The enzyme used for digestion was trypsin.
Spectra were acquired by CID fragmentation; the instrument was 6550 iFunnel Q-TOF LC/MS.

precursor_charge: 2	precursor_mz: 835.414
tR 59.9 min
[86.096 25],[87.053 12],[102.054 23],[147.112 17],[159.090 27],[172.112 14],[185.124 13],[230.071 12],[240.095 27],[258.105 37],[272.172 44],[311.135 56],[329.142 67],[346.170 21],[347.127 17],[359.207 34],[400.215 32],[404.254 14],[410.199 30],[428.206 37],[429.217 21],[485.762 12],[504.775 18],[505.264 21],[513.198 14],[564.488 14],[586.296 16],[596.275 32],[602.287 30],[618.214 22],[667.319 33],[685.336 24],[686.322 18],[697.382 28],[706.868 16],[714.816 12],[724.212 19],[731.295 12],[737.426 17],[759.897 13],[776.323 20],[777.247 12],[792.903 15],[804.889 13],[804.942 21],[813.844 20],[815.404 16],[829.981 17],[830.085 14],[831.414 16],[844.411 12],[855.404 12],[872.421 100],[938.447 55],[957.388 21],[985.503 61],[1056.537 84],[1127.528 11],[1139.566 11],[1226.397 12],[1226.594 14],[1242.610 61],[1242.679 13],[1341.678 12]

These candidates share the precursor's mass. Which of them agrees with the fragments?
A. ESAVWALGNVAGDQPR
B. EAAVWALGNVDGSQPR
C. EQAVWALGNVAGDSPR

Answer: C

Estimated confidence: very likely
What each peak is: imm(L/I) = 86.096 | a1 = 102.054 | imm(W) = 159.090 | b2-H2O = 240.095 | b2 = 258.105 | y2 = 272.172 | b3-H2O = 311.135 | b3 = 329.142 | y3 = 359.207 | a4 = 400.215 | b4-H2O = 410.199 | b4 = 428.206 | b5-H2O = 596.275 | y6 = 602.287 | b6-H2O = 667.319 | b6 = 685.336 | y14^2 = 706.868 | y8 = 815.404 | y9-NH3 = 855.404 | y9 = 872.421 | y10 = 985.503 | y11 = 1056.537 | b11 = 1139.566 | y12 = 1242.610 | y13 = 1341.678